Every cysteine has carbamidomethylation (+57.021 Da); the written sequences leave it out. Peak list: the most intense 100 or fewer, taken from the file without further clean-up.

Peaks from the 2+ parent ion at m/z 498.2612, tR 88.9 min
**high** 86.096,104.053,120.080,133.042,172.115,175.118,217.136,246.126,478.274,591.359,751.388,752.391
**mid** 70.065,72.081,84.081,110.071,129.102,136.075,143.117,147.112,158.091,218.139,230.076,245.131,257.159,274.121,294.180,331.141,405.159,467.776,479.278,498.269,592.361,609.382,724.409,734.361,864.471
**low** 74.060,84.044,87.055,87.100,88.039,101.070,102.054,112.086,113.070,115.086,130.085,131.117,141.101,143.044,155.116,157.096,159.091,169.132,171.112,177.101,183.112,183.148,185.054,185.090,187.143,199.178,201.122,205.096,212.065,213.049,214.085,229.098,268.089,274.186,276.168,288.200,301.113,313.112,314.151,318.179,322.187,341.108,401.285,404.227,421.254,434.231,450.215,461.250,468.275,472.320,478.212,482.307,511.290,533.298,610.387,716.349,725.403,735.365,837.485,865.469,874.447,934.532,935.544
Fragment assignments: 175.118 = y1 | 274.186 = y2 | 421.254 = y3 | 478.274 = y4 | 591.359 = y5 | 751.388 = y6 | 864.471 = y7 | 245.131 = b2 | 405.159 = b3 | 158.091 = y1-NH3 | 257.159 = y2-NH3 | 404.227 = y3-NH3 | 461.250 = y4-NH3 | 734.361 = y6-NH3 | 217.136 = a2 | 143.117 = LG-CO internal | 171.112 = LG internal | 177.101 = GF-CO internal | 205.096 = GF internal | 246.126 = IC-CO internal | 274.121 = IC internal | 318.179 = LGF internal | 331.141 = CLG internal | 478.212 = CLGF internal | 72.081 = imm(V) | 86.096 = imm(L/I) | 104.053 = imm(M) | 112.086 = imm(R-NH3) | 120.080 = imm(F) | 133.042 = imm(C(cam)) | 87.100 = imm(L/I) 13C | 218.139 = a2 13C | 479.278 = y4 13C | 592.361 = y5 13C | 735.365 = y6-NH3 13C | 752.391 = y6 13C | 865.469 = y7 13C
Likeliest peptide: MICLGFVR
Match probability: 0.99
PTMs: only the fixed ones | Elemental formula: C44H74N12O10S2 | Precursor mass error: -1.4 ppm | Intensity explained: 71% | Bonds covered: 7 of 7 | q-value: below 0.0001 | Protein: PDPR (MEDL_41293, A0A8S3T426) | Precursor neutral mass: 994.508 Da | Residues the ladder does not order: none
Likely co-fragmented peptide: DNAGLSPLDHALIR (3+), giving 230.076 = b2 | 288.200 = y2 | 301.113 = b3 | 401.285 = y3 | 472.320 = y4 | 609.382 = y5 | 724.409 = y6 | 837.485 = y7

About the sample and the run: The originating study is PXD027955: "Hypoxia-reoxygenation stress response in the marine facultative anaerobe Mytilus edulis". Sampled organism(s): Mytilus edulis. Sample details: material: digestive gland mitochondria; extract: phosphoprotein enrichment; treatment: hypoxia-reoxygenation (10 min anoxia, 15 min reoxygenation). The protease here was trypsin. The measurements were made on Q Exactive.